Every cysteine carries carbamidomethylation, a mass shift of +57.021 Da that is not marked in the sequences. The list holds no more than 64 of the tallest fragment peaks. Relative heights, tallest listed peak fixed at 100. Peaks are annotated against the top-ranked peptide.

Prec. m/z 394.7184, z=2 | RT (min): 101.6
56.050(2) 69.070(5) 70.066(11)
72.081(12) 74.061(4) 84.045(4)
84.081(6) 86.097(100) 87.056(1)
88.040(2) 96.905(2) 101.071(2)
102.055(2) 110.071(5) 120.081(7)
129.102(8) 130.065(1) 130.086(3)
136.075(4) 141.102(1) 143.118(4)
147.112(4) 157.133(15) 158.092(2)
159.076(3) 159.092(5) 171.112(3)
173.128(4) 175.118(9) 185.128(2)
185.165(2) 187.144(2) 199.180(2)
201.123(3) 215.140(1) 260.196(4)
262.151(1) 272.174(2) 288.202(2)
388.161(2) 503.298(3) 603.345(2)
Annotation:
147.112: y1 +K
260.196: y2 +L
503.298: y4 +GW
171.112: b2 +IG
129.102: y1-18
130.086: y1-17
143.118: a2
84.081: imm. K-17
86.097: imm. L/I
88.040: imm. D
159.092: imm. W
Call: IGDGWLK
Chance of being right: 0.90
PTMs: none
Molecular formula: C37H57N9O10
Measured neutral mass: 787.422 Da
Residues whose order the peaks leave open: I1-G2, G4-W5

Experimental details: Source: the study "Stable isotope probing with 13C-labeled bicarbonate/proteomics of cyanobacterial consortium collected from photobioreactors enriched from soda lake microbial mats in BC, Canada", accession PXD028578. The sample analysed here came from Phormidium sp. OSCR. Sample conditions: material: cell pellet; treatment: 13C-bicarbonate (2% 13C); setting: stirred photobioreactor, 16:8 h light:dark. Digestion protease: trypsin. Fragment spectra were generated by HCD and measured on Q Exactive.